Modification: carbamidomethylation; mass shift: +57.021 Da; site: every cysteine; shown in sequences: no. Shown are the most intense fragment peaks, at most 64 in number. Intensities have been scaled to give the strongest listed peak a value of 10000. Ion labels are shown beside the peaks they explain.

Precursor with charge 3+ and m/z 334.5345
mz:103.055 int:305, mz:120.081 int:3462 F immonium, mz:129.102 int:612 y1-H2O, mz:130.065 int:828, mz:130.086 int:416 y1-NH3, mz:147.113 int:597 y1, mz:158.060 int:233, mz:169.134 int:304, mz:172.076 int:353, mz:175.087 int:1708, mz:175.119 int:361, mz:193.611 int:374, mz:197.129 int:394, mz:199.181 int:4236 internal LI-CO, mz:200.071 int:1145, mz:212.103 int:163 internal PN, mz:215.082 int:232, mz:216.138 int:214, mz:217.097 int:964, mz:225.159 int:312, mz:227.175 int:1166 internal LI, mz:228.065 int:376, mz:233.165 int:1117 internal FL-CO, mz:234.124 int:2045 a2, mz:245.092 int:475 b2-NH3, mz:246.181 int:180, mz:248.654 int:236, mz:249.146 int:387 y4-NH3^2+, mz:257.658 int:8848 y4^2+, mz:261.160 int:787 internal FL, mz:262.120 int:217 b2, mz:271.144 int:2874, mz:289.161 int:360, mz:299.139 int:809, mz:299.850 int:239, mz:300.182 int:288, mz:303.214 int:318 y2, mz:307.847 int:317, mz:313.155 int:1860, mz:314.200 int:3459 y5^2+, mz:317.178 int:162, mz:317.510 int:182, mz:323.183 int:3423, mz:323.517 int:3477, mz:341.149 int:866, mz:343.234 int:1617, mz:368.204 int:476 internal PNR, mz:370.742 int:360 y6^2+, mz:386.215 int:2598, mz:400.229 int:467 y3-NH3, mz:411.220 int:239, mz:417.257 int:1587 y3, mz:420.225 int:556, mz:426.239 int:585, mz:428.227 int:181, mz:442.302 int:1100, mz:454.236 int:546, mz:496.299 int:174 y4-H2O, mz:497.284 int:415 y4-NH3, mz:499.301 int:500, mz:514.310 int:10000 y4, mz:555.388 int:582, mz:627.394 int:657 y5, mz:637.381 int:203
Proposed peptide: NFLIPNRK
Conf.: high
Other contenders: none in contention
PTMs: none | Theoretical neutral mass: 1000.5818 Da | Intensity explained: 57% | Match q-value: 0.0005 | Protein match: Large ribosomal subunit protein bL9 (rplI, Q2SWJ6) | Neutral mass: 1000.582 Da | Order taken from the database: N1-F2

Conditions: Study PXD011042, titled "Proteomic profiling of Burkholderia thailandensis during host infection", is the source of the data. Organisms in this study: Homo sapiens and Burkholderia thailandensis. The study applies BONCAT labelling (azidonorleucine incorporated through an engineered methionyl-tRNA synthetase, then biotin click chemistry and streptavidin enrichment) to Burkholderia thailandensis. It profiles the bacterial proteome during infection of A549 human lung epithelial cells and compares it with bacterial monoculture in LB. Input lysates and enriched eluates were analysed, with three biological replicates per condition for the quantitative comparison. Sample details: extract: total lysate (input); fraction: gel band 9. Enzyme: trypsin. Acquired on Q Exactive.